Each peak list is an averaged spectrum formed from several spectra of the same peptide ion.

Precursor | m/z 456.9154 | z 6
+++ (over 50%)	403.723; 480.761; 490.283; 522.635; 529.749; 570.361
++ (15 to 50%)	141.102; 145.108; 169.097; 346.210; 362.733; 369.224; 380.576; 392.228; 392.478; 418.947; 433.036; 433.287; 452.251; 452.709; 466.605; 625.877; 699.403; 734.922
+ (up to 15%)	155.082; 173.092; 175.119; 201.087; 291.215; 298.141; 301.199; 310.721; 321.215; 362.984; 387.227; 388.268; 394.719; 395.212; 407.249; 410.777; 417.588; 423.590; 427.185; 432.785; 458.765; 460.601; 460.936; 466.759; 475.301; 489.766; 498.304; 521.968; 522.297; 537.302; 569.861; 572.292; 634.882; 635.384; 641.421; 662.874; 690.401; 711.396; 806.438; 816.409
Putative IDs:
  [+144.1021]-IHRAS[+79.9663]DPGLPAEEPK[+144.1021]EK[+144.1021]PPR	secure, 99%
PTMs: an iTRAQ 4-plex tag on the N-terminus, phosphorylation on S5, an iTRAQ 4-plex tag on K15 and an iTRAQ 4-plex tag on K17; Bonds covered: 10 of 19; From protein: Multifunctional protein CAD (Cad, B2RQC6); Location: 1855-1874; Organism: Mus musculus; Residues whose order the peaks leave open: I1-D6, P7-G8, P14-E16
Explained peaks:
- 141.102: PA-CO internal
- 145.108: cleaved tag
- 155.082: PG internal
- 169.097: PA internal
- 173.092: AE-CO internal
- 175.119: y1
- 201.087: AE internal
- 298.141: PAE internal
- 321.215: y4(2+)
- 346.210: b5-H3PO4(2+)
- 369.224: y3
- 380.576: y7(3+)
- 403.723: b6-H3PO4(2+)
- 423.590: y8(3+)
- 427.185: PAEE internal
- 452.251: b7-H3PO4(2+)
- 452.709: b6(2+)
- 466.605: y9(3+)
- 480.761: b8-H3PO4(2+)
- 490.283: y10(3+)
- 522.635: y11(3+)
- 529.749: b8(2+)
- 537.302: b9-H3PO4(2+)
- 570.361: y7(2+)
- 625.877: y8-H2O(2+)
- 634.882: y8(2+)
- 635.384: y8(2+) isotope
- 641.421: y4
- 690.401: y9-H2O(2+)
- 699.403: y9(2+)
- 734.922: y10(2+)
- 806.438: b6-H3PO4

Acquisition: Sample from Mus musculus. Frag. method: HCD.